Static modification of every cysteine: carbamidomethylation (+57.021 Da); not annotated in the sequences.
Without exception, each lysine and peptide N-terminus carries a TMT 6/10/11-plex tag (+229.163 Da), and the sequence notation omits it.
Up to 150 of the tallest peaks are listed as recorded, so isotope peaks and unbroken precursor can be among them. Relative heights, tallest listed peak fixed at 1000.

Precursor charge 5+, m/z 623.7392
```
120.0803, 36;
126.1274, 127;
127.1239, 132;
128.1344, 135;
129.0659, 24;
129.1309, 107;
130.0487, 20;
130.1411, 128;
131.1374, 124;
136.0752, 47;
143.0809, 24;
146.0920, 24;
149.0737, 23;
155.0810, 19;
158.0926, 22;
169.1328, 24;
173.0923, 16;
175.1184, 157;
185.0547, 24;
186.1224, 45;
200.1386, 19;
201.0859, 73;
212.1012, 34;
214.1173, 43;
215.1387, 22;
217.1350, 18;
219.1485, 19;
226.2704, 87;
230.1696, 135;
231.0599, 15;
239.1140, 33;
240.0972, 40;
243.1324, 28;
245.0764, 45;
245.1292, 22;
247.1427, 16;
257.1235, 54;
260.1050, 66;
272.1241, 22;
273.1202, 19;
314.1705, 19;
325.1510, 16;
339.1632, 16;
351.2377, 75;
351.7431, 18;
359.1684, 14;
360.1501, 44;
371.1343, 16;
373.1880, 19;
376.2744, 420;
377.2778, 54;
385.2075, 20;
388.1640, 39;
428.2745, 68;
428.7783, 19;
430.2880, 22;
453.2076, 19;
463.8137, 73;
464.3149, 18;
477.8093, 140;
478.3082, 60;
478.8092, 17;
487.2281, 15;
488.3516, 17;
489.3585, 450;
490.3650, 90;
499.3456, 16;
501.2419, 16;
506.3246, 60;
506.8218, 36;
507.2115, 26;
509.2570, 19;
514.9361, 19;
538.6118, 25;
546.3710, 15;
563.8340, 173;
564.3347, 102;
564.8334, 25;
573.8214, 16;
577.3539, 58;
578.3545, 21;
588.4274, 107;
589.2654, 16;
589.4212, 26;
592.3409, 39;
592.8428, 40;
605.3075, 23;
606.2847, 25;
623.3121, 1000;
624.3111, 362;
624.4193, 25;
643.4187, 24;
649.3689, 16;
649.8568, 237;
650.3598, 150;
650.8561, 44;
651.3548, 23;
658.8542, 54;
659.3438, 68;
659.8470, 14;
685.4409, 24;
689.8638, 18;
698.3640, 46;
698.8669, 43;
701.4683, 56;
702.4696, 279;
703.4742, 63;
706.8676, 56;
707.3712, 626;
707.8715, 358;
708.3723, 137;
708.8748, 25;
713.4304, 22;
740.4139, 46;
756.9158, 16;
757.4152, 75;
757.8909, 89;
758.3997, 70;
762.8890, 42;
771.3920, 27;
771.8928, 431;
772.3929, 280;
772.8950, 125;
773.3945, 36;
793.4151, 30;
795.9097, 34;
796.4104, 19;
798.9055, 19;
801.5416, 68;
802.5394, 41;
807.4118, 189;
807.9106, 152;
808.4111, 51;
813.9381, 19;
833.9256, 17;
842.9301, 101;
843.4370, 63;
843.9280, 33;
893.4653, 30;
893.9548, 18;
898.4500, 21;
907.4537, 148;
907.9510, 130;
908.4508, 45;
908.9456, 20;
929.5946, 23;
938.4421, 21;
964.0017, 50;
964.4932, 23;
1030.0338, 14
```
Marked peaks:
ion	m/z
y1 +K	376.27
y2 +L	489.36
y3 +V	588.43
y4 +N	702.47
y5 +V	801.54
y6 +Q	929.59
b2 +KN	701.47
b2(2+)	351.24
b4(2+) +PG	428.27
b5(2+) +V	477.81
b6(2+) +G	506.32
b7(2+) +N[+0.9840]	563.83
b8(2+) +G	592.34
b9(2+) +D	649.86
b10(2+) +D	707.37
b11(2+) +E	771.89
b12(2+) +A	807.41
b13(2+) +A	842.93
b14(2+) +E	907.45
b15(2+) +L	964.00
y4-17	685.44
b10-18(2+)	698.36
b11-18(2+)	762.89
b12-17(2+)	798.91
b13-18(2+)	833.93
b14-18(2+)	898.45
AA internal	143.08
PG internal	155.08
EA-28 internal	173.09
VN-28 internal	186.12
EA internal	201.09
NP internal	212.10
VN internal	214.12
EL-28 internal	215.14
LM-28 internal	217.14
DD internal	231.06
EL internal	243.13
DE internal	245.08
LM internal	245.13
QQ internal	257.12
MQ internal	260.11
VGN[+0.9840] internal	272.12
AEL internal	314.17
LMQ internal	373.19
AAEL internal	385.21
MQQ internal	388.16
tag ion	230.17
tag reporter	126.13
tag reporter	127.12
tag reporter	128.13
tag reporter	129.13
tag reporter	130.14
tag reporter	131.14
b2(2+) isotope	351.74
y1 isotope	377.28
b4(2+) isotope	428.78
b5(2+) isotope	478.31
b5(2+) 2nd isotope	478.81
y2 isotope	490.37
b6(2+) isotope	506.82
b7(2+) isotope	564.33
b7(2+) 2nd isotope	564.83
b8(2+) isotope	592.84
b9(2+) isotope	650.36
b9(2+) 2nd isotope	650.86
b9(2+) 3rd isotope	651.35
b10-18(2+) isotope	698.87
y4 isotope	703.47
b10(2+) isotope	707.87
b10(2+) 2nd isotope	708.37
b10(2+) 3rd isotope	708.87
b11(2+) isotope	772.39
b11(2+) 2nd isotope	772.90
b11(2+) 3rd isotope	773.39
y5 isotope	802.54
b12(2+) isotope	807.91
b12(2+) 2nd isotope	808.41
b13(2+) isotope	843.44
b14(2+) isotope	907.95
b14(2+) 2nd isotope	908.45
b14(2+) 3rd isotope	908.95
Candidates:
* KNPGVGN[+0.9840]GDDEAAELMQQVNVLK, 98%
Chemical formula: C125[13C]12H227N32[15N]3O44S
Precursor error: -1.3 ppm
Bonds covered: 19 of 22
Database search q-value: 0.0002
Order not shown by the fragments: K1-N2, P3-G4, M16-Q17

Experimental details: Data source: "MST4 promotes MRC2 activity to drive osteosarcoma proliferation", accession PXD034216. Derived from Homo sapiens. Conditions of this sample: strain: SaOS-2; material: osteosarcoma cells; tmt mix: MST4 overexpression and empty vector control, three replicates each. Cleaved with trypsin. Mass spectrometer Orbitrap Fusion, fragmentation HCD.